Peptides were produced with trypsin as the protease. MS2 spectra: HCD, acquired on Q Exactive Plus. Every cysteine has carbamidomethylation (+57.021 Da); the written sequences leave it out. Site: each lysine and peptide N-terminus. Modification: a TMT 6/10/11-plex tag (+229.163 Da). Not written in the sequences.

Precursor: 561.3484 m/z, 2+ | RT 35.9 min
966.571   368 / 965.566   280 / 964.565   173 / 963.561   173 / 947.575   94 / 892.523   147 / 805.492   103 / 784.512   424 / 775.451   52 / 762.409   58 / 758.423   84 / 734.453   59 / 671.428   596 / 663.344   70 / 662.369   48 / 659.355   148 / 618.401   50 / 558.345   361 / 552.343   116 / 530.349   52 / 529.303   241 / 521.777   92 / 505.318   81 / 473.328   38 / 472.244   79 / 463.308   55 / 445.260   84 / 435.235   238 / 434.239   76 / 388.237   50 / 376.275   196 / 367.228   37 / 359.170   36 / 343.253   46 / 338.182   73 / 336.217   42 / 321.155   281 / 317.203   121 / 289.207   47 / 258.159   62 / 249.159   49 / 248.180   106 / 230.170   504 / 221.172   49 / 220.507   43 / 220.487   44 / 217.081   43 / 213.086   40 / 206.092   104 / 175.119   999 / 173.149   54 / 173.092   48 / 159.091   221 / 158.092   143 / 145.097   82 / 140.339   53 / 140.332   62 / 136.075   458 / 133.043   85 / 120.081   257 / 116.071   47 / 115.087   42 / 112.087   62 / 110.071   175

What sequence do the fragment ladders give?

The uncharged mass of the precursor at m/z 561.3484 (2+) is 1120.682 Da.

y series | from C-terminus | start H2O + H+ (19.018):
y1 175.119: +156.101 = R
y2 338.182: +163.063 = Y
y? 734.453: +396.271 = an unresolved gap
y? 805.492: +71.039 = A
The last y ion falls 316.20 short of MH+, which corresponds to S with the terminal +229.16

b ions in order from the N-terminus, measured from a proton (1.007):
b1 317.203: +316.196 = S with the terminal +229.16
b2 388.237: +71.034 = A
b3 445.260: +57.023 = G
b4 558.345: +113.085 = L/I
b5 671.428: +113.083 = L/I
b6 784.512: +113.084 = L/I
b7 947.575: +163.063 = Y
Mass difference, last b ion to MH+ minus H2O: 156.10 = R

The matched peptide is SAGLLLYR, calculated mass 1120.681 Da. The steps do not tell L from I, so the letters chosen there are not shown by the ladders.

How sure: 0.99
Fragment annotation:
| m/z | ion |
|---|---|
| 175.119 | y1 |
| 671.428 | b5 |
| 230.170 | cleaved tag |
| 136.075 | immonium Y |
| 784.512 | b6 |
| 558.345 | b4 |
| 321.155 | y2-NH3 |
| 158.092 | y1-NH3 |
| 317.203 | b1 |
| 552.343 | precursor-H2O(2+) |
| 805.492 | y7 |
| 947.575 | b7 |
| 445.260 | b3 |
| 434.239 | y3-NH3 |
| 338.182 | y2 |
| 112.087 | immonium R-NH3 |
| 734.453 | y6 |
| 530.349 | a4 |
| 388.237 | b2 |
| 289.207 | a1 |